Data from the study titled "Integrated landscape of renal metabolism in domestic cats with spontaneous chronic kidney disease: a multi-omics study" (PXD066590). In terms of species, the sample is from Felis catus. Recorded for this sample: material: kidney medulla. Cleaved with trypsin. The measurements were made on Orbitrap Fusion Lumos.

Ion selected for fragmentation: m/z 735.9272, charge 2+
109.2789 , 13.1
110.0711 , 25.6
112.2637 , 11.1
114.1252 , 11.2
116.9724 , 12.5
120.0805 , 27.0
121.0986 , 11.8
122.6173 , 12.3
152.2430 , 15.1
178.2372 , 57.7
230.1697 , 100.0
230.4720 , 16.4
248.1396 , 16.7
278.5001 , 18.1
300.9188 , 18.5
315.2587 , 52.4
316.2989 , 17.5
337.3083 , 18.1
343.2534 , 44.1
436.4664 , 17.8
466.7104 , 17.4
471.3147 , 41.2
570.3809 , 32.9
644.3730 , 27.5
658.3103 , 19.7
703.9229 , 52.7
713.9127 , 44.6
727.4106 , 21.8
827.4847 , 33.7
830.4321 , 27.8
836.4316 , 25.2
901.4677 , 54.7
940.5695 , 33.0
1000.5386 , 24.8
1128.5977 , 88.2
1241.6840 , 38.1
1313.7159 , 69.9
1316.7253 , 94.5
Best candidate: (+229.16)-LQVAGEITTGPR
Reliability: 0.99
Runners-up: -
Elemental formula: C61[13C]4H112N17[15N]O20; Calculated monoisotopic mass: 1469.8405 Da; Mass error: -0.4 ppm; Matched intensity: 46%; Observed mass: 1469.840 Da
Fragment assignments:
230.17 whole tag
1128.60 y11
901.47 y9
315.26 a1
343.25 b1
471.31 b2
827.48 b6
940.57 b7
570.38 b3
830.43 y8
644.37 y6
1000.54 y10
727.41 parent-17^2